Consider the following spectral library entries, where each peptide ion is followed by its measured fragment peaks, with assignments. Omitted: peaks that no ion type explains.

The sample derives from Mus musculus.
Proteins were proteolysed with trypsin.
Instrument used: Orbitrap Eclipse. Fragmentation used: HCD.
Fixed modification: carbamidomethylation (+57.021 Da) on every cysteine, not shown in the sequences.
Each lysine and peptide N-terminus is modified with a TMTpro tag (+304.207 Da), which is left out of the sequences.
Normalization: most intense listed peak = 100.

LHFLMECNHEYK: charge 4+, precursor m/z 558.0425
110.0715	70	imm H
120.0810	56	imm F
136.0759	15	imm Y
233.1650	9	internal-FL-CO
261.1600	6	internal-FL
278.1827	71	b(2)²⁺
305.2148	14	tag ion
351.7169	44	b(3)²⁺
390.3042	16	a(1)
408.2590	24	b(4)²⁺
418.2990	100	b(1)
440.7463	12	y(4)²⁺
451.3204	46	y(1)
473.7792	7	b(5)²⁺
496.2477	6	b(9)³⁺
497.7680	5	y(5)²⁺
527.3631	14	a(2)
538.3010	13	b(6)²⁺
541.1827	5	internal-ECNH
555.3578	77	b(2)
577.7833	11	y(6)²⁺
614.3835	60	y(2)
618.3159	5	b(7)²⁺
633.2984	7	y(7)-H2O²⁺
642.3047	11	y(7)²⁺
675.3373	5	b(8)²⁺
699.3126	11	y(8)-NH3²⁺
702.4263	11	b(3)
707.8248	32	y(8)²⁺
725.4164	5	y(3)-H2O
743.4264	33	y(3)
755.8535	5	y(9)-NH3²⁺
764.3666	25	y(9)²⁺
815.5103	6	b(4)
837.9011	13	y(10)²⁺
880.4850	10	y(4)
Match confidence: very strong, 99%

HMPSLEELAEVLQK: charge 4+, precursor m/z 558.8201
305.2153	24	tag ion
379.2039	35	b(4)²⁺
442.2732	30	b(1)
451.3199	58	y(1)
500.2662	83	b(6)²⁺
564.7881	100	b(7)²⁺
573.3136	60	b(2)
579.3786	28	y(2)
621.3307	60	b(8)²⁺
Match confidence: very strong, 99%

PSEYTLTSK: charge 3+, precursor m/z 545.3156
136.0760	46	imm Y
305.2150	17	tag ion
451.3205	45	y(1)
471.2892	9	b(2)-H2O
489.2999	18	b(2)
520.3420	3	y(2)-H2O
538.3525	70	y(2)
590.3478	14	a(3)
600.3321	9	b(3)-H2O
618.3428	100	b(3)
621.3898	4	y(3)-H2O
639.4007	61	y(3)
734.4743	4	y(4)-H2O
752.4847	10	y(4)
753.4109	13	a(4)
781.4059	43	b(4)
854.4586	5	a(5)
864.4429	38	b(5)-H2O
882.4534	35	b(5)
Match confidence: very strong, 99%

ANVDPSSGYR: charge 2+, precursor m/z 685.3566
136.0759	3	imm Y
158.0923	1	y(1)-NH3
175.1189	3	y(1)
348.2565	2	a(1)
376.2517	5	b(1)
395.2030	1	y(3)
462.2977	1	a(2)
490.2947	5	b(2)
589.3633	3	b(3)
648.3104	7	y(6)-H2O
649.2930	7	y(6)-NH3
666.3208	100	y(6)
704.3900	30	b(4)
880.4093	2	y(8)
1032.5332	1	b(8)
Match confidence: very strong, 99%

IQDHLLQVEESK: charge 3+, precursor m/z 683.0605
110.0715	39	imm H
242.1504	4	internal-LQ
305.2147	8	tag ion
390.3040	5	a(1)
399.7257	100	b(4)²⁺
418.2991	16	b(1)
447.2626	5	b(5)-H2O²⁺
451.3204	32	y(1)
456.2676	53	b(5)²⁺
512.8096	27	b(6)²⁺
521.3231	8	y(2)-NH3
538.3525	30	y(2)
546.3577	8	b(2)
576.8389	29	b(7)²⁺
661.3844	57	b(3)
667.3953	19	y(3)
770.4487	5	a(4)
778.4266	5	y(4)-H2O
796.4380	36	y(4)
798.4432	29	b(4)
895.5059	29	y(5)
911.5276	8	b(5)
1005.5536	4	y(6)-H2O
1006.5380	8	y(6)-NH3
1023.5572	10	y(6)
1024.6116	6	b(6)
1136.6417	12	y(7)
Match confidence: very strong, 99%